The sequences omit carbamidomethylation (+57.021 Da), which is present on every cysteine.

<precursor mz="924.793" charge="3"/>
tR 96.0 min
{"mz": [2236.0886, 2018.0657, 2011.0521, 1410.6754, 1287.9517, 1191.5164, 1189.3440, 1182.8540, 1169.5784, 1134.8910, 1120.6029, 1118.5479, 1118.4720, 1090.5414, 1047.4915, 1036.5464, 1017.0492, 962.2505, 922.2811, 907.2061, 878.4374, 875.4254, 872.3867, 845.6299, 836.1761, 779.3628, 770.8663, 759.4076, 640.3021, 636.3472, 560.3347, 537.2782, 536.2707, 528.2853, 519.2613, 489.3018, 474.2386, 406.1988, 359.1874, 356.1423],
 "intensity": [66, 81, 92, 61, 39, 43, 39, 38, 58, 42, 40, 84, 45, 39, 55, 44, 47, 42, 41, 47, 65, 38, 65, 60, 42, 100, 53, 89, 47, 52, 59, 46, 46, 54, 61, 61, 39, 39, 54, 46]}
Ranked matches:
1. YGTITPEEGVSYLENLDAM(+15.99)IALQTK: 90%
PTMs: oxidation on M19; Calculated mass: 2771.3575 Da; Measured neutral mass: 2771.357 Da; Order taken from the database: Y1-I4, P6-V10, S11-L13, E14-I20, L22-K25
Peak labels:
489.3018  y4+
560.3347  y5+
1169.5784  y21++
536.2707  b5+
1047.4915  b10+
1410.6754  b13+
359.1874  y3-NH3+

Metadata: The study characterises the proteome of rainbow trout coelomic fluid and looks for proteins that explain why salmonid eggs stay viable after ovulation. Coelomic fluid from three salmonid species was compared with ovarian fluid from non-salmonid fishes. Rainbow trout coelomic fluid was also fractionated by gel filtration and anion exchange, and the fractions that preserved egg viability were analysed. The digest was prepared with trypsin. Instrument | timsTOF Pro.